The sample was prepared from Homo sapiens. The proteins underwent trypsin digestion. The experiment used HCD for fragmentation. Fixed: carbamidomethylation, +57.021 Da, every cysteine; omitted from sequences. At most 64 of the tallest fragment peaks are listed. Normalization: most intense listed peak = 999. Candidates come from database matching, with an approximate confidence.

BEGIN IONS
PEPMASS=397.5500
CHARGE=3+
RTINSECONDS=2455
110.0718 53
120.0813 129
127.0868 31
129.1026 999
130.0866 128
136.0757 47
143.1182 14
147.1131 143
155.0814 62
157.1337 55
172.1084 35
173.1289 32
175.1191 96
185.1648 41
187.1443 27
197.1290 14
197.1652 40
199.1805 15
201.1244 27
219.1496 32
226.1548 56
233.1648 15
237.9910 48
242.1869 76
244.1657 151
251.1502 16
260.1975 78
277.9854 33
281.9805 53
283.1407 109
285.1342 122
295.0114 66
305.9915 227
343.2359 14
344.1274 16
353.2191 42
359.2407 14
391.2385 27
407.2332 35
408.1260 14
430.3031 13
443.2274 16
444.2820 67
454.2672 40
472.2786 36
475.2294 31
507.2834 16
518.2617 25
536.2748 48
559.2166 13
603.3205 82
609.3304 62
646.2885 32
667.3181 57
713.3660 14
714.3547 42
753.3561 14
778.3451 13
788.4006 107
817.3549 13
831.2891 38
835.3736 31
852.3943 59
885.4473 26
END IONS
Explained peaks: 147.1131 y1, 260.1975 y2, 407.2332 y3, 536.2748 y4, 667.3181 y5, 852.3943 y7, 475.2294 y8++, 242.1869 b2, 129.1026 y1-H2O, 130.0866 y1-NH3, 343.2359 y3-CH4SO, 472.2786 y4-CH4SO, 518.2617 y4-H2O, 603.3205 y5-CH4SO, 778.3451 y6-NH3, 788.4006 y7-CH4SO, 835.3736 y7-NH3, 885.4473 y8-CH4SO, 443.2274 y8-CH4SO++
Candidate peptides: {"LKPGQMEM[Oxidation]LK": "strong"}
Modifications: oxidation on M8; Chemical formula: C51H91N13O15S2; Calculated monoisotopic mass: 1189.6199 Da; Precursor mass error: +6.9 ppm; Bonds covered: 7 of 9; Measured neutral mass: 1189.628 Da